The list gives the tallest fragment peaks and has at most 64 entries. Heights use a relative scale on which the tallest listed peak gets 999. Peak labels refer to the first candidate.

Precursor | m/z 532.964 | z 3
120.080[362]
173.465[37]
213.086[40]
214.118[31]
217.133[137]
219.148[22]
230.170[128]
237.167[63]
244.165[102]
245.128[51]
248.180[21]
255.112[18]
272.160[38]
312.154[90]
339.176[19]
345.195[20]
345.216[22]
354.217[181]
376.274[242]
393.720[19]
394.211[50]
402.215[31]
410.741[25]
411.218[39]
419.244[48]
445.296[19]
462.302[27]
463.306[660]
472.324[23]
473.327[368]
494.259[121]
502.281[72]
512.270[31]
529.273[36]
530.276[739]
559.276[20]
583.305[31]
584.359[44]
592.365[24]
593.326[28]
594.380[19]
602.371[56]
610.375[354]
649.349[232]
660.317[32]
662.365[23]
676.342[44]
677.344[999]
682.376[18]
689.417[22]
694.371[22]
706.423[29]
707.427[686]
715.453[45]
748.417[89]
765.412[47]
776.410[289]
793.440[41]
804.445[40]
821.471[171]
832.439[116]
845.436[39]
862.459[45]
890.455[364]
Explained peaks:
677.344  b4
530.276  b3
707.427  y4
463.306  y2
890.455  b6
120.080  imm. F
610.375  y3
776.410  b5
376.274  y1
649.349  a4
354.217  y4 2+
821.471  y5
217.133  int PF-CO
230.170  intact tag
748.417  a5
502.281  a3
245.128  int PF
862.459  a6
804.445  y5-NH3
660.317  b4-NH3
402.215  b2
214.118  int VN
512.270  b3-H2O
592.365  y3-H2O
689.417  y4-H2O
345.195  b1
445.296  y2-H2O
Best hit: (tmt)-DGQFVNPFSK(tmt) (99%)
Modified residues: a TMT 6/10/11-plex tag on the N-terminus and a TMT 6/10/11-plex tag on K10; Elemental formula: C68[13C]8H115N15[15N]2O20; Monoisotopic mass: 1595.8713 Da; Matched intensity: 77%; Cleavages seen: 9 of 9; Protein match: FAD-dependent oxidoreductase 2 FAD-binding domain-containing protein (CTHT_0020680, G0S3E1); Organism: Chaetomium thermophilum; Precursor neutral mass: 1595.870 Da

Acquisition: Derived from Thermochaetoides thermophila. Experimental condition: strain: CGMCC 3.17990; material: mycelium; medium: CCM medium; time: 3 days growth; temperature: 30, 50 and 55 °C mixed in one TMT set; fraction: 13. The enzyme used for digestion was trypsin. Acquired on Q Exactive Plus with HCD.